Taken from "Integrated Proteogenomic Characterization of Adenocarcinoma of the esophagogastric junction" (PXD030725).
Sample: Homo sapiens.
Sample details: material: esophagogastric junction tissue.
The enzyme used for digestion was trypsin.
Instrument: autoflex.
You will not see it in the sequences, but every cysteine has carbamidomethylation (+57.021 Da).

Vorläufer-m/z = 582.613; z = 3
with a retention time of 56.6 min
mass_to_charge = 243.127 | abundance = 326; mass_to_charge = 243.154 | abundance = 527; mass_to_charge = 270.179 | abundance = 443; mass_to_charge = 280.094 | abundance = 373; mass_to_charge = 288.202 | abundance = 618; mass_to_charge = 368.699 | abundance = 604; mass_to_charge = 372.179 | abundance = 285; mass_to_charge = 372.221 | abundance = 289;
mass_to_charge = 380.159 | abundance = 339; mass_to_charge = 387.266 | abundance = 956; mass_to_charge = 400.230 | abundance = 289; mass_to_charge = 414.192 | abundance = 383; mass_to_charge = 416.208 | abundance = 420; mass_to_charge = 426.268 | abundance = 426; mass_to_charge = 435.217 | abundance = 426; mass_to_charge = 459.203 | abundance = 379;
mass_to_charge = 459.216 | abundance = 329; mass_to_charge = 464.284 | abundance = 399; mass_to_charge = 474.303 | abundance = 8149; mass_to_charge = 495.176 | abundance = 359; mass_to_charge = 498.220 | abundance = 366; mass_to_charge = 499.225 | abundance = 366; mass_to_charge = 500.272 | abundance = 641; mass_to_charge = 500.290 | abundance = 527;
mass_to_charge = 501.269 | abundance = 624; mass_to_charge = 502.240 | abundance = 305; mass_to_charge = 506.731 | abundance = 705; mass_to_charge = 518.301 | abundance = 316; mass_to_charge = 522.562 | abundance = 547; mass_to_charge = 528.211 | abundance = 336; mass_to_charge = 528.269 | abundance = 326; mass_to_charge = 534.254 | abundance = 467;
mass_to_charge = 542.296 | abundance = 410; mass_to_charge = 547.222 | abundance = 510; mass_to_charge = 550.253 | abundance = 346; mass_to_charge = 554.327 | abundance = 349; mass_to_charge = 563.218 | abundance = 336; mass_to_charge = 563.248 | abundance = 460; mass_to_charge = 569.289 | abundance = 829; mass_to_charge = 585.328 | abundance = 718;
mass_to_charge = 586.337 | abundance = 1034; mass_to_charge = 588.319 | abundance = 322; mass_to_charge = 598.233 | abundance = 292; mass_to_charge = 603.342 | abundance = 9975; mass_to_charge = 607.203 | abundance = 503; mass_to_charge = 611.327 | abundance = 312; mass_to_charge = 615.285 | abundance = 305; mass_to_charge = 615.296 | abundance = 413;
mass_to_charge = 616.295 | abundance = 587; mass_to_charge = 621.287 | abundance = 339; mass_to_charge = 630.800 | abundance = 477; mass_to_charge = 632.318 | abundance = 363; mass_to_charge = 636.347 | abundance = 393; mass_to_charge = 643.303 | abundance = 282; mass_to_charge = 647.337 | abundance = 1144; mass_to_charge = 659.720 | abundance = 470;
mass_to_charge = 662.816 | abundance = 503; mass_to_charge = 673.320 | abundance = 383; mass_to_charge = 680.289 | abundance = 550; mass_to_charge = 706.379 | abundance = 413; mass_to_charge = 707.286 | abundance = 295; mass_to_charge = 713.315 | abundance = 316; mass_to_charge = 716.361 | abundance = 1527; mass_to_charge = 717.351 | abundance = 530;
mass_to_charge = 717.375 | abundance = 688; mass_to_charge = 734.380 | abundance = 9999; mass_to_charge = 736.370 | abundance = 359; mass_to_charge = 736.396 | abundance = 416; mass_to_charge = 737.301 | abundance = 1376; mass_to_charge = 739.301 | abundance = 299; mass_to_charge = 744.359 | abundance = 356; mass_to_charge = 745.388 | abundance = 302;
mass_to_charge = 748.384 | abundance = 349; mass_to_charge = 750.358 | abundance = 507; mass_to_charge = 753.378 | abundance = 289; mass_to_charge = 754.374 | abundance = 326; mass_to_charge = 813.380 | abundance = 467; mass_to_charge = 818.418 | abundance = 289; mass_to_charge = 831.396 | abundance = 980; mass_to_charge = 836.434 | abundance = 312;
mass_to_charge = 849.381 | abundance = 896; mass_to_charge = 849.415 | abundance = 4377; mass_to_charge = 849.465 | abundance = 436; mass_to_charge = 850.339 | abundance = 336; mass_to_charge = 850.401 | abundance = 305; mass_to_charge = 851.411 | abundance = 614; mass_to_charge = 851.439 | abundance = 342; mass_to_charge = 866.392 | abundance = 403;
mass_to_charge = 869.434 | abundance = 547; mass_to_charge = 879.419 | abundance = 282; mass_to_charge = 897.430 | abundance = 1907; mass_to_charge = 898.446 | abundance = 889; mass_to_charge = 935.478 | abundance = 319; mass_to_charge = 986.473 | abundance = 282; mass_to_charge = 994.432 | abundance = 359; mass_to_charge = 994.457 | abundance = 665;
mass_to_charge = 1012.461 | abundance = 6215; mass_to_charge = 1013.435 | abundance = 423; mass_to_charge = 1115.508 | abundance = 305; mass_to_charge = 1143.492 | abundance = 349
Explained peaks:
* 288.20 = y2 +LR
* 387.27 = y3 +V
* 474.30 = y4 +S
* 603.34 = y5 +E
* 849.42 = y7 +DM
* 550.25 = y9^2+ +SY
* 518.30 = b4
* 647.34 = b5 +E
* 734.38 = b6 +S
* 897.43 = b7 +Y
* 1012.46 = b8 +D
* 506.73 = b8^2+
* 1143.49 = b9 +M
* 680.29 = b11^2+ +ES
* 585.33 = y5-H2O
* 831.40 = y7-H2O
* 416.21 = y7-H2O^2+
* 372.22 = b3-NH3
* 500.29 = b4-H2O
* 501.27 = b4-NH3
* 716.36 = b6-H2O
* 717.35 = b6-NH3
* 879.42 = b7-H2O
* 994.46 = b8-H2O
* 498.22 = b8-NH3^2+
* 563.25 = b9-H2O^2+
* 869.43 = a7
* 1115.51 = a9
* 459.20 = int(LEES)
* 500.27 = int(KLEE)
First choice: FKLEESYDMESVLR
Chance of being right: 99%
Molecular formula: C77H120N18O26S; Calculated monoisotopic mass: 1744.8342 Da; Cleavages seen: 9 of 13; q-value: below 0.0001; From protein: Serpin B6 (SERPINB6, P35237); Protein positions: 274-287; Neutral mass: 1744.817 Da; Stretches of unproven order: F1-E4, L13-R14